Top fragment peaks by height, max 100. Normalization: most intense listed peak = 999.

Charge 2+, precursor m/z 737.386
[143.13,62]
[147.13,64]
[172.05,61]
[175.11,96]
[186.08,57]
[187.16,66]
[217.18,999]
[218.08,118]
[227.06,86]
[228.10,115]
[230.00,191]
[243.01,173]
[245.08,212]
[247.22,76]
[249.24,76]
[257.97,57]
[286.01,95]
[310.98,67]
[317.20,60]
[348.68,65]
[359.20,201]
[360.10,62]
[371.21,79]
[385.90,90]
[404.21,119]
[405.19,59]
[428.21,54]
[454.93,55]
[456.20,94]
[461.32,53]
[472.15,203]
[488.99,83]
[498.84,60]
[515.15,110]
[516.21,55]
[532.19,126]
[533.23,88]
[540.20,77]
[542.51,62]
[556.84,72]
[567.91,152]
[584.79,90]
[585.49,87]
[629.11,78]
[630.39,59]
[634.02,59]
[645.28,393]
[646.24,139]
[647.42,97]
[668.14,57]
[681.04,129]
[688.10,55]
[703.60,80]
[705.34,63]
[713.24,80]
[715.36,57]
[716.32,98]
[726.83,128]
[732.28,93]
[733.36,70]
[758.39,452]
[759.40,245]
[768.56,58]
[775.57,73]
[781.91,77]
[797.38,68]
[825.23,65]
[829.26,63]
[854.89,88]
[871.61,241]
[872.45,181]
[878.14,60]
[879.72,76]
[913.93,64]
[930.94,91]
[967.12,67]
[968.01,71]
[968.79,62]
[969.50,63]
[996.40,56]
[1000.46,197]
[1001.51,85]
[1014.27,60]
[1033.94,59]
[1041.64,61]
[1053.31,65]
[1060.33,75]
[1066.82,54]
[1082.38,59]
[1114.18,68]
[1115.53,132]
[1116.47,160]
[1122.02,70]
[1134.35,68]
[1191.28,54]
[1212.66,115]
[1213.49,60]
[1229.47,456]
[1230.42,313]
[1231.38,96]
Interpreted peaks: 147.13 y1+; 217.18 a2+; 218.08 y2+; 227.06 b2-H2O+; 245.08 b2+; 359.20 b3+; 360.10 b3+ 13C; 404.21 y4+; 456.20 b4-H2O+; 515.15 y5-NH3+; 532.19 y5+; 645.28 y6+; 646.24 y6+ 13C; 716.32 b6+; 758.39 y7+; 759.40 y7+ 13C; 829.26 b7+; 871.61 y8+; 1000.46 y9+; 1001.51 y9+ 13C; 1115.53 y10+; 1229.47 y11+; 1230.42 y11+ 13C
Candidates, best first:
1) MINDEIILQDAAK: firm, 99%
PTMs: none
Molecular formula: C63H108N16O22S
Monoisotopic mass: 1472.7545 Da
Share of listed intensity explained: 45%
Cleavages seen: 10 of 12
Protein match: PPIC-type PPIASE domain protein (HMPREF0389_00275, D6GRR9)
Residues: 83-95
Protein's organism: Filifactor alocis
Observed mass: 1472.757 Da
Residues the ladder does not order: M1-I2, D10-A11

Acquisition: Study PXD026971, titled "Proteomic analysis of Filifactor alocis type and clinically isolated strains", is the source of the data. The specimen is from Filifactor alocis. Proteolysis: trypsin. Run on Orbitrap Fusion, fragmented with HCD. Fragments were measured at unit resolution, so match them within 0.5 m/z.